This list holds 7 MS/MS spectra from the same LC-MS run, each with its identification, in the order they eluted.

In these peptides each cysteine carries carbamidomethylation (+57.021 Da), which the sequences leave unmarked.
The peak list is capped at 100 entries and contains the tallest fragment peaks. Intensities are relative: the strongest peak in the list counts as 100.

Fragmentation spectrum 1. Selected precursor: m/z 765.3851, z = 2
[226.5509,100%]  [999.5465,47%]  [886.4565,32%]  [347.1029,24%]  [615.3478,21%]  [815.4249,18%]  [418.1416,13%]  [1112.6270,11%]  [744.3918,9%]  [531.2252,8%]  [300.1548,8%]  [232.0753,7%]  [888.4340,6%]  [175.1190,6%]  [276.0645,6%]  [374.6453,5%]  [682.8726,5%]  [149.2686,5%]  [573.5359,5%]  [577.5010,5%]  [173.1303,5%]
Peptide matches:
- ACDAIIAAEPEITR (99%)
Formula: C64H108N18O23S
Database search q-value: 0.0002
Peak identities:
175.1190: y1+
232.0753: b2+
276.0645: internal CD
300.1548: internal DAI
347.1029: b3+
418.1416: b4+
531.2252: b5+
615.3478: y5+
744.3918: y6+
815.4249: y7+
886.4565: y8+
999.5465: y9+
1112.6270: y10+

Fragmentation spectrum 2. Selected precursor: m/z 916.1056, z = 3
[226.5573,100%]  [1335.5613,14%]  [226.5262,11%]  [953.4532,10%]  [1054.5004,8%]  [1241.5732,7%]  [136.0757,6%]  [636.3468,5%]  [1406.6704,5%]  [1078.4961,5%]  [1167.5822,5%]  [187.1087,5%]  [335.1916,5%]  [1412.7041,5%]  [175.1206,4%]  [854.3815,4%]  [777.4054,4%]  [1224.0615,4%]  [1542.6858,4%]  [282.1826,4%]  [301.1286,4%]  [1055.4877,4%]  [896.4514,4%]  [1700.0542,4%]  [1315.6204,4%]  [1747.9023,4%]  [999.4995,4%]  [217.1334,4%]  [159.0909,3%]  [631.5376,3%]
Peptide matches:
- VSLTENWLVYHYYDADASGVQSTK (90%)
Formula: C124H180N30O41
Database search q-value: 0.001
Peak identities:
136.0757: imm. Y
159.0909: imm. W
187.1087: b2+
282.1826: b3-H2O+
335.1916: y3+
777.4054: y8+
1055.4877: b18-H2O++
1078.4961: y11+
1224.0615: y21++
1241.5732: y12+
1315.6204: y23-NH3++
Probably co-isolated: WGRVEENYGEDPFLTGEMGAAYVR, 3+, precursor 916.09. Ions: y1+ 175.1206, y6+ 636.3468, y9+ 953.4532, y10+ 1054.5004, y11+ 1167.5822, b11+ 1335.5613

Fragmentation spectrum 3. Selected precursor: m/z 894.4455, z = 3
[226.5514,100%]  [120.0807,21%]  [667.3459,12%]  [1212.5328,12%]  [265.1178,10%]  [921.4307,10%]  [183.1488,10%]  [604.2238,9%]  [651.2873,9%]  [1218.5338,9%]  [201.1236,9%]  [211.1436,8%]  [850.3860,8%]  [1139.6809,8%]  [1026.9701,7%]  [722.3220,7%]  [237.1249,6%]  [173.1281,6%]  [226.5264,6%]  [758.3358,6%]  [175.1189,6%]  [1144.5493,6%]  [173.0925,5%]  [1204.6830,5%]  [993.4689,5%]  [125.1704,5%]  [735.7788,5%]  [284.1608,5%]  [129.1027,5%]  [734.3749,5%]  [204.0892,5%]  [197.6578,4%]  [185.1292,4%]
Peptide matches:
- SITASPSQTDVIVVAGSFAQAGSTACR (90%)
Formula: C112H185N33O41S
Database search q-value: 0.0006
Peak identities:
120.0807: imm. F
173.1281: a2+
175.1189: y1+
201.1236: b2+
284.1608: b3-H2O+
651.2873: y6+
722.3220: y7+
850.3860: y8+
921.4307: y9+
1212.5328: y12+

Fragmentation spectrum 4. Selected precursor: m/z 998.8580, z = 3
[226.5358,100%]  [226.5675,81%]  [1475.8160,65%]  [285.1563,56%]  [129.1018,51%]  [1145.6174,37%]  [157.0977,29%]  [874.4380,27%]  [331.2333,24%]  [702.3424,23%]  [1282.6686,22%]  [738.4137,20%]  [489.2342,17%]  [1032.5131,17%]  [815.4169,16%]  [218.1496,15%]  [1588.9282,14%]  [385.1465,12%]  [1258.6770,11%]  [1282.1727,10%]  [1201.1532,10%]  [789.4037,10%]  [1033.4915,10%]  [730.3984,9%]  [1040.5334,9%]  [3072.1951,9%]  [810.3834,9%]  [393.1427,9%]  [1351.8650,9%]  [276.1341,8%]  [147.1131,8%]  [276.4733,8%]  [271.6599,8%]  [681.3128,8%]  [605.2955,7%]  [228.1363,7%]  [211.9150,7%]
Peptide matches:
- GVQFGSEPLYDNVLPHQELAEQVILAK (90%)
Formula: C136H212N34O42
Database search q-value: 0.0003
Peak identities:
129.1018: a2+
147.1131: y1+
157.0977: b2+
218.1496: y2+
228.1363: internal VQ
276.1341: internal QF
285.1563: b3+
331.2333: y3+
393.1427: internal YDN
489.2342: internal PLYD
702.3424: internal PLYDNV
738.4137: y13++
1145.6174: y20++
1201.1532: y21-H2O++
1282.1727: y23++
1282.6686: y23++ isotope
1475.8160: y13+
1588.9282: y14+

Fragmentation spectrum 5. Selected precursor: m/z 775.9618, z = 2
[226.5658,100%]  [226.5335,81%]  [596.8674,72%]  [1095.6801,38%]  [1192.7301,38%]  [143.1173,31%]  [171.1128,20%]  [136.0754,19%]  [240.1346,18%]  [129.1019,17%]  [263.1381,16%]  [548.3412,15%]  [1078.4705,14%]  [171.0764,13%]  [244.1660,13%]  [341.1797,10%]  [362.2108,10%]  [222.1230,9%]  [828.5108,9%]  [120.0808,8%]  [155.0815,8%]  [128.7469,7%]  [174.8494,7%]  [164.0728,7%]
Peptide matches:
- GLSTPPGLSILLASPK (90%)
Formula: C71H123N17O21
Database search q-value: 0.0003
Peak identities:
129.1019: y1-H2O+
143.1173: a2+
155.0815: internal PG
171.1128: b2+
240.1346: b3-H2O+
244.1660: y2+
341.1797: b4-H2O+
548.3412: y11++
596.8674: y12++
828.5108: y8+
1095.6801: y11+
1192.7301: y12+

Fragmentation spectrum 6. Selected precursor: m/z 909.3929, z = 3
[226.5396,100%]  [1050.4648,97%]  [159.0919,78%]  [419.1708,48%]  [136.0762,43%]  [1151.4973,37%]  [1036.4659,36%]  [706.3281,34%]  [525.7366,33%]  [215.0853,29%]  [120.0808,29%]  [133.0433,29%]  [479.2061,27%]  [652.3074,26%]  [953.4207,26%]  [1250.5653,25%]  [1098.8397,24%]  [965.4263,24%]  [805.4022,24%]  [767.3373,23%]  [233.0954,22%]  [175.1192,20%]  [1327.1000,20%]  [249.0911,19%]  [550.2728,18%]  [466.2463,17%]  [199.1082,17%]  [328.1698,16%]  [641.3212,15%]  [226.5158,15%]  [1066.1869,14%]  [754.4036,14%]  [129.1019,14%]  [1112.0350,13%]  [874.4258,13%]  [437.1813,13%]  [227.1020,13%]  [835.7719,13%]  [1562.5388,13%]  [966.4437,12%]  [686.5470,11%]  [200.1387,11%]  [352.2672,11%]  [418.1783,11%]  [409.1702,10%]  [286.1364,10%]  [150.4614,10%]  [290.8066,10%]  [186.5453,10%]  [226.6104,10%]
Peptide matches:
- YSWIPSTFAGYGDACPWDADYQR (90%)
Formula: C125H164N30O38S
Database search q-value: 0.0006
Peak identities:
120.0808: imm. F
133.0433: imm. C(cam)
136.0762: imm. Y
159.0919: imm. W
175.1192: y1+
233.0954: b2-H2O+
419.1708: b3-H2O+
437.1813: b3+
466.2463: y3+
525.7366: y8++
550.2728: b4+
652.3074: y5+
767.3373: y6+
953.4207: y7+
1050.4648: y8+

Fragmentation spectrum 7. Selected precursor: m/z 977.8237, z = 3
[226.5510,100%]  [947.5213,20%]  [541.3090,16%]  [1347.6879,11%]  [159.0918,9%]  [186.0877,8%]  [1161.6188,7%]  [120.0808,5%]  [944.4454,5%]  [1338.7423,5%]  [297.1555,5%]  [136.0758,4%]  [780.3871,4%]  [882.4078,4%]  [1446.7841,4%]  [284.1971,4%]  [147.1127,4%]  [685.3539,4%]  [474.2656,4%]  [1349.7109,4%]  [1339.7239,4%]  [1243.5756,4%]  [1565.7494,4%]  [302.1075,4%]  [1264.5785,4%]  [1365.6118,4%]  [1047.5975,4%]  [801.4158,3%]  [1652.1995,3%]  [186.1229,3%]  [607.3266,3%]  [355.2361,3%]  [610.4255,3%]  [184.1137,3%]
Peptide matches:
- NAGPTGSVLM[Oxidation]IDANQVWDVPQAIEYVK (90%)
Formula: C130H203N33O42S
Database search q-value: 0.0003
Peak identities:
136.0758: imm. Y
147.1127: y1+
159.0918: imm. W
186.0877: b2+
297.1555: internal PQA
474.2656: y8++
780.3871: b9-NH3+
944.4454: b10+
947.5213: y8+
1161.6188: y10+
1347.6879: y11+
1446.7841: y12+

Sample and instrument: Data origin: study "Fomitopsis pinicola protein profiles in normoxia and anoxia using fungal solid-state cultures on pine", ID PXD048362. The material is from Fomitopsis pinicola. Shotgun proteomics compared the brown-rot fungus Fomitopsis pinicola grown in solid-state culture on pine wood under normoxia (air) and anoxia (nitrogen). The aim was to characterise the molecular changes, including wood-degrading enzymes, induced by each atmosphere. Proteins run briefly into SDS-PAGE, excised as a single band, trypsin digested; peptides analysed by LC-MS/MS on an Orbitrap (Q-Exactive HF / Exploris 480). Proteins were digested with trypsin. Source instrument: Orbitrap Exploris 480.